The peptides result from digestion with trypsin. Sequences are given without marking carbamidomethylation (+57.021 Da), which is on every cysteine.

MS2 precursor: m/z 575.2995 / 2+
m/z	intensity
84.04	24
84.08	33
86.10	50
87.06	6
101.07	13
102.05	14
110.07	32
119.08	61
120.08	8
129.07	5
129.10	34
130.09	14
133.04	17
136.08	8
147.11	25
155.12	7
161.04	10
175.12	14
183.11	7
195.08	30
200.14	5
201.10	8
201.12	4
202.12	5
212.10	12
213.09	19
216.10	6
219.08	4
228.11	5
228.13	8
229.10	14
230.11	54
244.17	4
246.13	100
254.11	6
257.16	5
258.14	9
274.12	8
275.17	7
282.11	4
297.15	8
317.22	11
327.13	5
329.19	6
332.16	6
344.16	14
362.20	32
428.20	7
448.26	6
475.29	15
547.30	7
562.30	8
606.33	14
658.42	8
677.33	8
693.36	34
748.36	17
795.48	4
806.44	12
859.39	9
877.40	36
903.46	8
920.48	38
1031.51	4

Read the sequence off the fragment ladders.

The uncharged mass of the precursor at m/z 575.2995 (2+) is 1148.584 Da.

y ladder, starting at 19.018 for water plus a proton, read from the C-terminus:
y1 147.11: +128.09 = K
y2 275.17: +128.06 = Q
y3 362.20: +87.03 = S
y4 475.29: +113.09 = L/I
y5 606.33: +131.04 = M
y6 693.36: +87.03 = S
y7 806.44: +113.08 = L/I
y8 920.48: +114.04 = N
Spacing between the final y ion and MH+: 229.11 = perhaps Q + T (order unknown)

b series | from N-terminus | start H+ (1.007):
b2 230.11: +229.10 = perhaps Q + T (order unknown)
b3 344.16: +114.05 = N

Together the steps give [229.10]NLSMLSQK, with each open stretch written as its mass. Each L may be isoleucine.

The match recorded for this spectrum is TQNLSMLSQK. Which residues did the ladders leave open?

TQ accounts for the 229.10 gap (calc. 229.106).
The whole peptide comes to 1148.586 Da, against 1148.584 measured.

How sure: 0.99
Peak labels:
- y(1), 147.11
- y(2), 275.17
- y(3), 362.20
- y(4), 475.29
- y(5), 606.33
- y(6), 693.36
- y(7), 806.44
- y(8), 920.48
- b(2), 230.11
- b(3), 344.16
- y(1)-H2O, 129.10
- y(1)-NH3, 130.09
- y(2)-H2O, 257.16
- y(2)-NH3, 258.14
- y(8)-NH3, 903.46
- y(9)-NH3, 1031.51
- b(2)-H2O, 212.10
- b(2)-NH3, 213.09
- b(3)-NH3, 327.13
- a(2), 202.12
- int(LSM), 332.16
- Q-NH3 immonium, 84.04
- K-NH3 immonium, 84.08
- L/I immonium, 86.10
- N immonium, 87.06
- Q immonium, 101.07